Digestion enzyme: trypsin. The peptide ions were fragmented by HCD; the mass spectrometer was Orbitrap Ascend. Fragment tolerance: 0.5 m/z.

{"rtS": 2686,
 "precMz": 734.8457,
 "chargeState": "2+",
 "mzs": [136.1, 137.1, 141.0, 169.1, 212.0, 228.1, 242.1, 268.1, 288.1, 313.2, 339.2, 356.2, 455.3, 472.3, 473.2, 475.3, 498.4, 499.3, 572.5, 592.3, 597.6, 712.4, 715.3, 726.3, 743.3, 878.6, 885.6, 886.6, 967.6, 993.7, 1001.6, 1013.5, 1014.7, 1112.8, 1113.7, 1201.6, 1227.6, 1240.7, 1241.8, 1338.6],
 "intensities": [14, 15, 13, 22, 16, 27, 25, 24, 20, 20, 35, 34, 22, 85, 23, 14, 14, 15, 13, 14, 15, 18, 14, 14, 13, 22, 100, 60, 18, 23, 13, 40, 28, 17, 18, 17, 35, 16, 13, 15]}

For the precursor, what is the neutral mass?
1467.677 Da, which is the difference m/z − 1.00728 multiplied by 2.

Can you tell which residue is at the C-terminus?
Lysine, i.e. K.

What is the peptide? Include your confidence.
{"IQAYDYLEC(+57.02)SAK(+8.01)": "99%"}

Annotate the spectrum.
Imm-Y = 136.1; y1-H2O = 137.1; b2 = 242.1; y3 or b3 = 313.2; y4-H2O = 455.3; y6 = 715.3; y7 = 878.6; y8 = 993.7; y10 = 1227.6; y11-NH3 = 1338.6

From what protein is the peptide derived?
Rho-related GTP-binding protein RhoB (RHOB, P62745), residues 151 to 162.

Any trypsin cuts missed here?
No missed sites.